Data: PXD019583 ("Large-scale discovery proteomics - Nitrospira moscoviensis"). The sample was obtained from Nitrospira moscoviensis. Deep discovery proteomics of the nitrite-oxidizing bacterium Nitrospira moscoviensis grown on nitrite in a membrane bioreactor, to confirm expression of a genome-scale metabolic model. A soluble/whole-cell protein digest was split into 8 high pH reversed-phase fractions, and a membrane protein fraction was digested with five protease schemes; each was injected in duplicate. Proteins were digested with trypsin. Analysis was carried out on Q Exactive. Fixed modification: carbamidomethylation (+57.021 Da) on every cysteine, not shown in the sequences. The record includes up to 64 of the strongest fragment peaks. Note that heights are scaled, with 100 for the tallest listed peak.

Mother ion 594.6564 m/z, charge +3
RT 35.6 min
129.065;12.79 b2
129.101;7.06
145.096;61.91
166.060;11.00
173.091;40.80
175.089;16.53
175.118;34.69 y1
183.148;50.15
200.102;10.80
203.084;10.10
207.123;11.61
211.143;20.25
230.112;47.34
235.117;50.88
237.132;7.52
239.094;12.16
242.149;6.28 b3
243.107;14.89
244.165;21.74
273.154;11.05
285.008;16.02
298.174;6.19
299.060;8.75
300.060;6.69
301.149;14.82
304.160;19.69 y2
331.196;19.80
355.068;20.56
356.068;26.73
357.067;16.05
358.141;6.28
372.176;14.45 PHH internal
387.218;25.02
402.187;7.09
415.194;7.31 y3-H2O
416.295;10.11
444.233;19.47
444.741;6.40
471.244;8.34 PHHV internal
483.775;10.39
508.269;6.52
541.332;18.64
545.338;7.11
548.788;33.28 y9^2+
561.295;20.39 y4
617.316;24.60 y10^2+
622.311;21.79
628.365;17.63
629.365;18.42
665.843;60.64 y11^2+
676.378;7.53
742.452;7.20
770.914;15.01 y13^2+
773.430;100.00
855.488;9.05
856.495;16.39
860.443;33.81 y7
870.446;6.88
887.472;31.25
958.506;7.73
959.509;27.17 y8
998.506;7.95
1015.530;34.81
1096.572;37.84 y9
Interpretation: AGIPLPHHVALDKEER (0.99)
Formula: C79H128N24O23; From protein: Teneurin NHL domain-containing protein (NITMOv2_3618, A0A0K2GGC8); Species: Nitrospira moscoviensis; Precursor neutral mass: 1780.947 Da